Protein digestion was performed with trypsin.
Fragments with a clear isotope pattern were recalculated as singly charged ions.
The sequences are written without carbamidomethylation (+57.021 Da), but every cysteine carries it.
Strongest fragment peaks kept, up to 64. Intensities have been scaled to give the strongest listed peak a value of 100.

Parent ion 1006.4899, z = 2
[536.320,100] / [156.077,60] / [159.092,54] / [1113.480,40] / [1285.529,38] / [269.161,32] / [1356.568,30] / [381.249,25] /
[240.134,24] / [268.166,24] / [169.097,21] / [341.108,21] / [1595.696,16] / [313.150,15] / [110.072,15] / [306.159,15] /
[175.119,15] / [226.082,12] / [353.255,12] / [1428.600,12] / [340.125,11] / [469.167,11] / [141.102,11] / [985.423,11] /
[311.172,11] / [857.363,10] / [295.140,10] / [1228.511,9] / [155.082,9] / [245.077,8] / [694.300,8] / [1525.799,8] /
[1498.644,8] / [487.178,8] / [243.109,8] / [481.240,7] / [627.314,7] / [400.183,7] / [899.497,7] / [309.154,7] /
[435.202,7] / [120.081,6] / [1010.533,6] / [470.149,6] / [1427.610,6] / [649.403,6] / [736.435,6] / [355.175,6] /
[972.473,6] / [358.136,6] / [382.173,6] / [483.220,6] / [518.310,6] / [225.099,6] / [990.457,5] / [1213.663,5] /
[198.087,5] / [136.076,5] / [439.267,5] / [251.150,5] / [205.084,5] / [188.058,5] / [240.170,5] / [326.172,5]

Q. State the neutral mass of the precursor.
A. 2010.965 Da, the result of (m/z minus 1.00728) times 2.

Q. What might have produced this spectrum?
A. QNDEPSQSVQYSIPGILH
Confidence: 0.99

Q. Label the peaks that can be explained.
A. 536.320 = y5, 156.077 = y1, 1113.480 = b10, 269.161 = y2, 381.249 = internal-IPGI, 268.166 = internal-IPG, 341.108 = b3-NH3, 313.150 = internal-PSQ, 110.072 = Imm-H, 226.082 = b2-NH3, 340.125 = b3-H2O, 469.167 = b4-H2O, 985.423 = b9, 295.140 = internal-PSQ-H2O, 155.082 = internal-PG, 245.077 = internal-DE, 1525.799 = y14, 487.178 = b4, 243.109 = b2, 627.314 = internal-PSQSVQ, 400.183 = internal-PSQS, 899.497 = y8, 1010.533 = y9-NH3, 470.149 = b4-NH3, 649.403 = y6, 736.435 = y7, 358.136 = b3, 225.099 = b2-H2O, 1213.663 = y11, 136.076 = Imm-Y, 439.267 = y4, 251.150 = y2-H2O